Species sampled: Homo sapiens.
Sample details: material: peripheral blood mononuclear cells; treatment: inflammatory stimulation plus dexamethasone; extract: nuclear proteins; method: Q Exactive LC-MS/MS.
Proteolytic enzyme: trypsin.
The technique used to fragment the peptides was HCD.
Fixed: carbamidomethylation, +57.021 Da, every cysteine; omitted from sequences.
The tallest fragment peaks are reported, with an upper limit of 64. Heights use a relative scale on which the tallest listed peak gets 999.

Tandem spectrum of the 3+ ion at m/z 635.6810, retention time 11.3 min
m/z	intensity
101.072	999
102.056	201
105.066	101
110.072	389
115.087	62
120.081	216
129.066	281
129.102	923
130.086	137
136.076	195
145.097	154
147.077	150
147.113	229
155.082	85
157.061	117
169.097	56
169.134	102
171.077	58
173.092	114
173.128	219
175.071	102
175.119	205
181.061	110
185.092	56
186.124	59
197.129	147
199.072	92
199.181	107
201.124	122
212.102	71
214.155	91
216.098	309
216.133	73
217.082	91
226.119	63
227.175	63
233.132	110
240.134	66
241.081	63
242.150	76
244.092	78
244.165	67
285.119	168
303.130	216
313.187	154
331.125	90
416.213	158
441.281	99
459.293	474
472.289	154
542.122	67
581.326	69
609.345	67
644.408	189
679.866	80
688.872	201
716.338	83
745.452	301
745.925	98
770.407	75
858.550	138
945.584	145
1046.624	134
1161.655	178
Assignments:
y1	147.11
y4	459.29
y6	644.41
y7	745.45
y8	858.55
y9	945.58
y10	1046.62
y11	1161.66
y11^2	581.33
y13^2	688.87
b2	175.07
b3	303.13
b4	416.21
y1-H2O	129.10
y1-NH3	130.09
y4-H2O	441.28
y13-H2O^2	679.87
b2-H2O	157.06
b3-H2O	285.12
a2	147.08
KPS internal	313.19
SQD internal	331.13
immonium Q	101.07
Proposed peptide: SSQLLSQDTSLTGKPSKK
Estimated probability: 99%
Chemical formula: C80H141N23O30
Error: -0.2 ppm
Share of listed intensity explained: 53%
Protein: Protein NPAT (NPAT, Q14207)
Protein's organism: Homo sapiens
Observed mass: 1904.021 Da